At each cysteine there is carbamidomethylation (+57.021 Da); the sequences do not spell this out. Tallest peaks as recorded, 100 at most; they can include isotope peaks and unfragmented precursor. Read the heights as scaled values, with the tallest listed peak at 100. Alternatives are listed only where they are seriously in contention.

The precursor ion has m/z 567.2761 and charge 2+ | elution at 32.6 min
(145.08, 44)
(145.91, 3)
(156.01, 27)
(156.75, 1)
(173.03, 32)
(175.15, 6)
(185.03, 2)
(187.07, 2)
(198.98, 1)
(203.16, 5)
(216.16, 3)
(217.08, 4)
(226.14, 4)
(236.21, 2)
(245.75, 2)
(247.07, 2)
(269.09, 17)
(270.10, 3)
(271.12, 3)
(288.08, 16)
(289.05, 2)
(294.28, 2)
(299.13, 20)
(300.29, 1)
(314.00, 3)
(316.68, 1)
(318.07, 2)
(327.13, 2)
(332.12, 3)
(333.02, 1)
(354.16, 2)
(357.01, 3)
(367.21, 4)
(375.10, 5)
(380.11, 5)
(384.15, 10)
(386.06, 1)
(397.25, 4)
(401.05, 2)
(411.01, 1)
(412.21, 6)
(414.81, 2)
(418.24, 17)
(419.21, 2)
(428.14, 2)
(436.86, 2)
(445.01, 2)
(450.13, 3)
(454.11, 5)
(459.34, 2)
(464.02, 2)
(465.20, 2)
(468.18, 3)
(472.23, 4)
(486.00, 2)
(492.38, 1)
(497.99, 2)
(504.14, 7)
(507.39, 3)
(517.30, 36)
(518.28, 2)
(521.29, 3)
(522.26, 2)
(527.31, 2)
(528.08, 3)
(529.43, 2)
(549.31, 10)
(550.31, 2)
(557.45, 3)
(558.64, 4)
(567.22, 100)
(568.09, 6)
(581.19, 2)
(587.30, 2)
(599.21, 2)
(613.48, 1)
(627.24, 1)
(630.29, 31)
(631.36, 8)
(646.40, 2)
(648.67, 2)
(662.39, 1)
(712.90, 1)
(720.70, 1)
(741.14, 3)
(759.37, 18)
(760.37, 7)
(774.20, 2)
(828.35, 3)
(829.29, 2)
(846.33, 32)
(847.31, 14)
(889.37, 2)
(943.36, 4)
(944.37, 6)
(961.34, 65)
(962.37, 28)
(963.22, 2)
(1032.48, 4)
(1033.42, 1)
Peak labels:
175.15  y1 +R
418.24  y3 +NE
517.30  y4 +V
630.29  y5 +I
759.37  y6 +E
380.11  y6++
846.33  y7 +S
961.34  y8 +D
1032.48  y9 +A
173.03  b2 +TA
288.08  b3 +D
375.10  b4 +S
504.14  b5 +E
828.35  y7-H2O
943.36  y8-H2O
944.37  y8-NH3
357.01  b4-H2O
599.21  b6-H2O
145.08  a2
419.21  y3 iso1
518.28  y4 iso1
631.36  y5 iso1
760.37  y6 iso1
847.31  y7 iso1
962.37  y8 iso1
1033.42  y9 iso1
Top candidate: TADSEIVNER - 99%
PTMs: none
Molecular formula: C45H76N14O20
Error: +1.4 ppm
Bonds covered: 8 of 9
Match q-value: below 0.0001
From protein: Uncharacterized protein (HMPREF0389_00672, D6GPP9)
Location: 196-205

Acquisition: Source species: Filifactor alocis. The proteins were cleaved with trypsin. Mass spectrometer: Orbitrap Fusion. Fragmentation method: HCD. Fragment tolerance: 0.5 m/z.